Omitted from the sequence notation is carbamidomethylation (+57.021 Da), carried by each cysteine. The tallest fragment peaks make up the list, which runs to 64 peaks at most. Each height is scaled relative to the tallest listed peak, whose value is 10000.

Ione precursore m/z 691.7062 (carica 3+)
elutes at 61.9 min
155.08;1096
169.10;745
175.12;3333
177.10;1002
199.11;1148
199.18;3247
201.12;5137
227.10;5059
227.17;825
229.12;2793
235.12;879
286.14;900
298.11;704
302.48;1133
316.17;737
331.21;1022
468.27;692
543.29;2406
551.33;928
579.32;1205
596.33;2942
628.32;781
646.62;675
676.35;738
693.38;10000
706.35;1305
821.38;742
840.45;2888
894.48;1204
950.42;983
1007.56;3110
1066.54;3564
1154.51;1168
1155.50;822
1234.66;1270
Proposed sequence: LINTHPAFLPEFPGAHGVR (confidence 0.99)
PTMs: none
Precursor mass error: +0.6 ppm
Explained intensity: 68%
Bond coverage: 10 of 18
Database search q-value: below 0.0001
Neutral mass: 2072.097 Da
Order not fixed by the main ion series: N3-H5, P6-F8, P10-E11, G14-A15, G17-V18
What each peak is:
ion	m/z
y1	175.12
y3	331.21
y4	468.27
y6	596.33
y7	693.38
y8	840.45
y10	1066.54
b2	227.17
b5	579.32
b8	894.48
b9	1007.56
y7-NH3	676.35
a2	199.18
a5	551.33
int. PG	155.08
int. PA	169.10
int. PE-CO	199.11
int. PE	227.10
int. HP	235.12
int. PAF	316.17

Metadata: The biological material was derived from Microbacterium sp. The sample: strain: HG3. The enzyme used for digestion was trypsin. Spectra were acquired on Q Exactive HF.